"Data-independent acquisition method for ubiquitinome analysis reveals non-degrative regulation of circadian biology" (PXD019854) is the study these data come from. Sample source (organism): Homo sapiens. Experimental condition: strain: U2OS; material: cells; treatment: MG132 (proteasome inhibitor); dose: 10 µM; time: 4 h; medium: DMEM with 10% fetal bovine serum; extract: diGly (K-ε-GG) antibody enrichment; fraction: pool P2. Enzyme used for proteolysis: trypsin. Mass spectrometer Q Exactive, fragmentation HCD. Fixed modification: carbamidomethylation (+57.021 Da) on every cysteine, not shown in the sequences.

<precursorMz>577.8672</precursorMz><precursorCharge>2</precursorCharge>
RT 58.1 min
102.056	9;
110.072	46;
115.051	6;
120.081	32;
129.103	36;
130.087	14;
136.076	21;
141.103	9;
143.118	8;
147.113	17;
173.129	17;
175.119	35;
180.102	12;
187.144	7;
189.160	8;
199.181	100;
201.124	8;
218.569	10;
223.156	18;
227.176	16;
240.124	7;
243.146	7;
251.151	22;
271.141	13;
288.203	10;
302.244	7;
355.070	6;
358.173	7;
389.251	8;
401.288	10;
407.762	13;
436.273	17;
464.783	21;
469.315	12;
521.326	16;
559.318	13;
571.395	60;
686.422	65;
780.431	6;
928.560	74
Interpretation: LIK[GG]DGLIIR, very high
Mods: a diglycine remnant of ubiquitin on K3; Precursor error: +1.3 ppm; Intensity explained: 52%; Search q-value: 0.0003; Source protein: Large ribosomal subunit protein eL19 (RPL19, P84098); Location: 44-52; Protein's organism: Homo sapiens; Precursor neutral mass: 1153.720 Da; Order taken from the database: G5-L6
Fragment assignments:
175.119 y_1
199.181 a_2
227.176 b_2
288.203 y_2
358.173 K[GG]D internal
401.288 y_3
464.783 y_7^2
469.315 b_3
521.326 y_8^2
571.395 y_5
686.422 y_6
928.560 y_7